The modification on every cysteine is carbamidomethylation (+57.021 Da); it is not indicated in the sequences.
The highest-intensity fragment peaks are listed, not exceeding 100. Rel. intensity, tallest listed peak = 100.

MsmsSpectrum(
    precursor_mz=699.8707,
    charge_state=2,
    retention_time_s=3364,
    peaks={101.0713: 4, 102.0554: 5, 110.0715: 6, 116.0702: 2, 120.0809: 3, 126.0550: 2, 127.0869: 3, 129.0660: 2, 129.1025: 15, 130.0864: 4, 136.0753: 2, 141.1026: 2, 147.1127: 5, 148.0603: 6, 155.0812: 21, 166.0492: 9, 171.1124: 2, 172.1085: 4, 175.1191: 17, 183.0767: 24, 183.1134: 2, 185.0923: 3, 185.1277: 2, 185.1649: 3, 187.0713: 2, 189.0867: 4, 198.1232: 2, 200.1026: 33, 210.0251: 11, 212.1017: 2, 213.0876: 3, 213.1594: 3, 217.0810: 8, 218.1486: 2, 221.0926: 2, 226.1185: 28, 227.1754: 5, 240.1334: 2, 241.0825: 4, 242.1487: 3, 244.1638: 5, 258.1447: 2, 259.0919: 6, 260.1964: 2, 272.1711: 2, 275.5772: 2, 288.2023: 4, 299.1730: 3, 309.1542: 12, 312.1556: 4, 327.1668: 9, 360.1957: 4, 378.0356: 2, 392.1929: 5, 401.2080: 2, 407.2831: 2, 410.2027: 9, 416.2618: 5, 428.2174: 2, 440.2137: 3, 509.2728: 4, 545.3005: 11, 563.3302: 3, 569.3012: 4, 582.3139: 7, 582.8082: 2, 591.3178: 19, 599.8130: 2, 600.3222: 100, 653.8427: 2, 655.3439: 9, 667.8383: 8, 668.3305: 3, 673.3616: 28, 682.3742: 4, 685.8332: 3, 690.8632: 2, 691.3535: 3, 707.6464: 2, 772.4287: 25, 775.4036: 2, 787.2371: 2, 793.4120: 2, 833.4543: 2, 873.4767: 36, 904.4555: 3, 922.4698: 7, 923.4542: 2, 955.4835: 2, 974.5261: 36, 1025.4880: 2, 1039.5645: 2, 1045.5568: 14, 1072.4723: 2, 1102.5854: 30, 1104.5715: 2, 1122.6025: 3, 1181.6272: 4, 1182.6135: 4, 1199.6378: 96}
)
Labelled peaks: y1 175.1191 | y2 288.2023 | y3 416.2618 | y4 545.3005 | y5 673.3616 | y6 772.4287 | y7 873.4767 | y8 974.5261 | y9 1045.5568 | y10 1102.5854 | y11 1199.6378 | y11^2 600.3222 | b2 200.1026 | y11-H2O 1181.6272 | y11-NH3 1182.6135 | y11-H2O^2 591.3178 | b2-NH3 183.0767 | a2 172.1085 | precursor-H2O^2 690.8632 | precursor-NH3^2 691.3535 | int PG-CO 127.0869 | int GA 129.0660 | int PG 155.0812 | int QP-CO 198.1232 | int QP 226.1185 | int QL 242.1487 | int PGAT 327.1668 | Imm-Q 101.0713 | Imm-E 102.0554
Peptide: AQPGATTVQEQLR
Estimated confidence: 99%
Elemental formula: C58H99N19O21; Theoretical neutral mass: 1397.7263 Da; Precursor mass error: +0.4 ppm; Share of listed intensity explained: 68%; Bonds covered: 11 of 12; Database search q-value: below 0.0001; From protein: 5'-3' exonuclease PLD4 (Pld4, Q8BG07); Location: 465-477; Taxon: Mus musculus; Measured neutral mass: 1397.727 Da

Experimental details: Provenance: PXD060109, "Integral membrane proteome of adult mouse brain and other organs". Material from Mus musculus was analysed. Sample conditions: genotype: wild type; material: spleen; extract: integral membrane fraction (carbonate-extracted); time: adult. Peptides were generated by digestion with trypsin.